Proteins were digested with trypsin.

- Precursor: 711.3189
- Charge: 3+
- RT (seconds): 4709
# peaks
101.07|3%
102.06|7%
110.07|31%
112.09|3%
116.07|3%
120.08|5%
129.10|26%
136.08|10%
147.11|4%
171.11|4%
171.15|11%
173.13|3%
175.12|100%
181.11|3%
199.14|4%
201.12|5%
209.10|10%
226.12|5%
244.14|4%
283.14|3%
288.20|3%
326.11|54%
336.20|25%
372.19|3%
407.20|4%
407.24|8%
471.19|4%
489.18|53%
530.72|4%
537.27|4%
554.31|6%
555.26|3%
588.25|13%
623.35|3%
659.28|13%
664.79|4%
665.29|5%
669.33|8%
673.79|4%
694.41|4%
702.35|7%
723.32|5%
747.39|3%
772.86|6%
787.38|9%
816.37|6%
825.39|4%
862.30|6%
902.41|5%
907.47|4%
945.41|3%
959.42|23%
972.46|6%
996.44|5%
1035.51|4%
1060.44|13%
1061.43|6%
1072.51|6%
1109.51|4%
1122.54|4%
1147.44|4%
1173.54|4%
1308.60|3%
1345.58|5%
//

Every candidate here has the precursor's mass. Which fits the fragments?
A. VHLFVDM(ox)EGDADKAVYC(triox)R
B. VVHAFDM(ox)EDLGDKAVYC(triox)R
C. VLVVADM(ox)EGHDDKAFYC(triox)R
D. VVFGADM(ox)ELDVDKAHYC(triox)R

Answer: B
b and y ions matched: 9 for A, 20 for B, 3 for C and 4 for D.

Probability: 90%
Marked peaks: 175.12 (y(1)); 326.11 (y(2)); 489.18 (y(3)); 588.25 (y(4)); 659.28 (y(5)); 787.38 (y(6)); 902.41 (y(7)); 959.42 (y(8)); 1072.51 (y(9)); 199.14 (b(2)); 336.20 (b(3)); 407.24 (b(4)); 554.31 (b(5)); 669.33 (b(6)); 816.37 (b(7)); 945.41 (b(8)); 1060.44 (b(9)); 530.72 (b(9)++); 1345.58 (b(12)); 772.86 (b(14)++); 996.44 (b(9)-CH4SO); 171.15 (a(2)); 171.11 (int. LG); 181.11 (int. HA-CO); 209.10 (int. HA); 372.19 (int. GDKA); 102.06 (immonium E); 110.07 (immonium H); 112.09 (immonium R-NH3); 120.08 (immonium F); 136.08 (immonium Y)